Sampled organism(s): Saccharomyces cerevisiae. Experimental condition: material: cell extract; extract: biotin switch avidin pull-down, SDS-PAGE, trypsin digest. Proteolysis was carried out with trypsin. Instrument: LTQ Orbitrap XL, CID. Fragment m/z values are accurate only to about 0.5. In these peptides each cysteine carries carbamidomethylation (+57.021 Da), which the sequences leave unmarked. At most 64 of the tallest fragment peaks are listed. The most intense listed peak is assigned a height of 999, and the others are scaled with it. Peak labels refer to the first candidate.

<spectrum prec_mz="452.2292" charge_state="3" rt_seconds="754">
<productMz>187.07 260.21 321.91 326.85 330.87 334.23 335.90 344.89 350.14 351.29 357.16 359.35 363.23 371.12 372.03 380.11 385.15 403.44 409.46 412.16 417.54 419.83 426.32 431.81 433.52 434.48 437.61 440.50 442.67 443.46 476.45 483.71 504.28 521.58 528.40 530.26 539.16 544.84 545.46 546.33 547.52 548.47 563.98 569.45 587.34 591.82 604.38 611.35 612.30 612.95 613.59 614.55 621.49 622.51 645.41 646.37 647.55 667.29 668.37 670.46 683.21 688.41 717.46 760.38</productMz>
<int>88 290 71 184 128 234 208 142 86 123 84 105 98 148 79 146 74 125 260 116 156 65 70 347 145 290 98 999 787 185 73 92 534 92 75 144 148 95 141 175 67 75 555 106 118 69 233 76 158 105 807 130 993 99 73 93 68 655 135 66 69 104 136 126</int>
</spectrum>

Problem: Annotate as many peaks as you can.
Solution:
260.21	y2 +IK
504.28	y4 +DE
667.29	y5 +Y
334.23	y5 2+
563.98	y9 2+
621.49	y10 2+ +D
357.16	b3 +LDK
587.34	b5 +ET
688.41	b6 +T
344.89	b6 2+
483.71	b8 2+ +YD
548.47	b9 2+ +E
668.37	y5 M+1

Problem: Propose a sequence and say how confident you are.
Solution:
1. LDKETTYDEIK	secure

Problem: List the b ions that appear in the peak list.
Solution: b3, b5, b6, b8 and b9.

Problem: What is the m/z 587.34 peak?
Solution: m/z 587.34 represents b5, namely the first 5 residues (LDKET), charge 1+.

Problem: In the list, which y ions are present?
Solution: y2, y4, y5, y9 and y10.